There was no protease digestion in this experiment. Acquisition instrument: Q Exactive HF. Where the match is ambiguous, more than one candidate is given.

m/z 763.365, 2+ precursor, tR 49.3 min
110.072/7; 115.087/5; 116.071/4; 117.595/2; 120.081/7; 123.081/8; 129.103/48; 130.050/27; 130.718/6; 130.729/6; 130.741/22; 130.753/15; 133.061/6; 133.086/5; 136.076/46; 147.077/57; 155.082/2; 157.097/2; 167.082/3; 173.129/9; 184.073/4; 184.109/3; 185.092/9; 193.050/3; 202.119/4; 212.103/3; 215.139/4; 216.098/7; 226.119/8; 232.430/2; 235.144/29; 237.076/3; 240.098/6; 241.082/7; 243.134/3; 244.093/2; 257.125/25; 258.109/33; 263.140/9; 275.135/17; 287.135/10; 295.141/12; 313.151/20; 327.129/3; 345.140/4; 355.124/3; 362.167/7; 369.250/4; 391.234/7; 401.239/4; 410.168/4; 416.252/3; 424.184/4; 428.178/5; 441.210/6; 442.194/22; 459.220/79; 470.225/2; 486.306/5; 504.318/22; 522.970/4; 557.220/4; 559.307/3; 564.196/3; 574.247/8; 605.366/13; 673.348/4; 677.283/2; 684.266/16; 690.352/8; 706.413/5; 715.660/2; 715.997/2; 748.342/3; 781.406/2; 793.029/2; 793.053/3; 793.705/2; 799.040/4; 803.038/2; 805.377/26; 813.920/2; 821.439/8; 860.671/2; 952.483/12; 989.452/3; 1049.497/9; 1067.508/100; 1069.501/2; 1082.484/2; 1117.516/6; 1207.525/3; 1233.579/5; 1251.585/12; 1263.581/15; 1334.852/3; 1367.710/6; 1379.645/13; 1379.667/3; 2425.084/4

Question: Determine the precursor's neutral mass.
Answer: The expression (m/z − 1.00728) × 2 evaluates to 1524.715 Da.

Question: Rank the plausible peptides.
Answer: YVKLTTDMDPSQQ
Confidence: 99%

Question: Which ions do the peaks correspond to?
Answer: y1-NH3 (130.050), imm Y (136.076), y1 (147.077), PS-CO internal (157.097), PS-H2O internal (167.082), PS internal (185.092), LT internal (215.139), SQ internal (216.098), a2 (235.144), y2-H2O (257.125), y2-NH3 (258.109), b2 (263.140), y2 (275.135), PSQ-H2O internal (295.141), PSQ internal (313.151), y3-NH3 (345.140), y3 (362.167), b3 (391.234), DPSQ internal (428.178), y4-H2O (441.210), y4-NH3 (442.194), y4 (459.220), b4-H2O (486.306), b4 (504.318), y5-NH3 (557.220), y5 (574.247), b5 (605.366), b6 (706.413), b7 (821.439), b8 (952.483), b9-H2O (1049.497), b9 (1067.508), b11-H2O (1233.579), b11 (1251.585), y11 (1263.581), b12 (1379.645)

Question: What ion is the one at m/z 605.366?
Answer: Peak at m/z 605.366, assigned b5: the first 5 residues (YVKLT), charge 1+.

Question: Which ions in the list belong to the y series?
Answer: y1, y2, y3, y4, y5 and y11.